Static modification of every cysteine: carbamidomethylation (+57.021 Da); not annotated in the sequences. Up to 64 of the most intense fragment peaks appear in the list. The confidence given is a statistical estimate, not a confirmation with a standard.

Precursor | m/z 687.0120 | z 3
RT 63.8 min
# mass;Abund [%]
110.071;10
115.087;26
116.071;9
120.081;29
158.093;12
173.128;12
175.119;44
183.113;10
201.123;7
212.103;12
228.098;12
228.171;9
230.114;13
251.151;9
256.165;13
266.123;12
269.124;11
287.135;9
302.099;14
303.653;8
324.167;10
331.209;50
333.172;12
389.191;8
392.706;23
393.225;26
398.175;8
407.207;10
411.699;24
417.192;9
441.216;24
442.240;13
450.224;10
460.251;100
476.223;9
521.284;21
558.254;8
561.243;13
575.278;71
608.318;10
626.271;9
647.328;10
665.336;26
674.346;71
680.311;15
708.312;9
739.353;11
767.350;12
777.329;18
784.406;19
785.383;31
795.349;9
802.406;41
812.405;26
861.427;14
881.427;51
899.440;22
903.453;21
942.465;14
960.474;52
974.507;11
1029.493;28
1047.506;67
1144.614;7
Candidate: [Dimethyl]-NLHQSGFSLSGTQVDEGVR
Posterior probability: 90%
Close rivals: none
Molecular formula: C87H139N27O31
Calculated mass: 2058.0130 Da
Precursor mass error: +0.6 ppm
Matched intensity: 81%
Bond coverage: 16 of 18
From protein: Dihydropyrimidinase-related protein 3 (Dpysl3, Q62188)
Species: Mus musculus
Peak annotations: 110.071 = H immonium, 115.087 = a1, 120.081 = F immonium, 158.093 = y1-17, 173.128 = internal-SL-28, 175.119 = y1, 183.113 = internal-SL-18, 201.123 = internal-SL, 212.103 = internal-TQ-18, 228.171 = a2, 230.114 = internal-TQ, 251.151 = internal-LH, 256.165 = b2, 266.123 = internal-HQ, 269.124 = internal-GTQ-18, 287.135 = internal-GTQ, 302.099 = internal-DEG, 324.167 = b6-18^2, 331.209 = y3, 333.172 = b6^2, 393.225 = b3, 441.216 = b8-18^2, 442.240 = y4-18, 450.224 = b8^2, 460.251 = y4, 521.284 = b4, 558.254 = y5-17, 575.278 = y5, 608.318 = b5, 647.328 = b6-18, 665.336 = b6, 674.346 = y6, 784.406 = a7, 785.383 = y7-17, 802.406 = y7, 812.405 = b7, 881.427 = b8-18, 899.440 = b8, 903.453 = y8, 942.465 = y9-18, 960.474 = y9, 1029.493 = y10-18, 1047.506 = y10

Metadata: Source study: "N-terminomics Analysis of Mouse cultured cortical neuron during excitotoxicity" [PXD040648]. Taxonomy: Mus musculus. Proteins were proteolysed with trypsin. Peptides were fragmented with HCD and the spectra were recorded on LTQ Orbitrap.